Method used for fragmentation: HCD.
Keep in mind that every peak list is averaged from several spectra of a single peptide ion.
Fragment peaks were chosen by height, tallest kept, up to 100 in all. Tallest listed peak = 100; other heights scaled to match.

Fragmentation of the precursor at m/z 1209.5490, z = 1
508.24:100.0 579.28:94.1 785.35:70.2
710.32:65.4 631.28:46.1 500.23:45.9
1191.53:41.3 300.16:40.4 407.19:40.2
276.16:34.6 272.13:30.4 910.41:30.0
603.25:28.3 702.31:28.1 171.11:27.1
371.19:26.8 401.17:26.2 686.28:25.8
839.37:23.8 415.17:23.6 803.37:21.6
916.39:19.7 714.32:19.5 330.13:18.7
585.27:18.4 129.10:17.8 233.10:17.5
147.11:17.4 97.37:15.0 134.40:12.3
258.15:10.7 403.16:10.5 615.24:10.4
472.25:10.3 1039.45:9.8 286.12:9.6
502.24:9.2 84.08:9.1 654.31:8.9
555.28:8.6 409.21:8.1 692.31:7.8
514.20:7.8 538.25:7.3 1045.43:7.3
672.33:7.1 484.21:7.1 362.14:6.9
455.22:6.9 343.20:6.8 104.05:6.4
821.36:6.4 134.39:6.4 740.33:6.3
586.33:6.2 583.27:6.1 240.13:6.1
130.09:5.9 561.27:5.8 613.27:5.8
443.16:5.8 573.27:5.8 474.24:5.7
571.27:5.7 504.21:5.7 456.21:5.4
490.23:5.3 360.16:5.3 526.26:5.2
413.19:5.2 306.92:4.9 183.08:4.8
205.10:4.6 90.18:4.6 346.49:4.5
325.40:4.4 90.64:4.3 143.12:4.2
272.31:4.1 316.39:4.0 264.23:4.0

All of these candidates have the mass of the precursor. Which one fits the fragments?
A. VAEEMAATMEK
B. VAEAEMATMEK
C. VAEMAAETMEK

Answer: B
The counts of b and y ions that match are 12 for A, 16 for B and 12 for C.

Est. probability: 99%
Marked peaks: 508.24 (y4); 579.28 (y5); 785.35 (b8-H2O); 710.32 (y6); 631.28 (b6); 500.23 (b5); 1191.53 (p-H2O); 300.16 (b3); 407.19 (y3); 276.16 (y2); 272.13 (int(AEA)); 910.41 (y8); 702.31 (b7); 171.11 (b2); 371.19 (b4); 401.17 (int(AEAE)); 839.37 (y7); 803.37 (b8); 916.39 (b9-H2O); 330.13 (int(EAE)); 129.10 (y1-H2O); 233.10 (int(TM)); 147.11 (y1); 258.15 (y2-H2O); 403.16 (int(AEMA)); 472.25 (a5); 1039.45 (y9); 84.08 (Imm-K-NH3); 692.31 (y6-H2O); 1045.43 (b10-H2O); 362.14 (int(TME)); 343.20 (a4); 104.05 (Imm-M); 821.36 (y7-H2O); 561.27 (y5-H2O); 613.27 (b6-H2O); 490.23 (y4-H2O); 205.10 (int(TM-CO)); 143.12 (a2)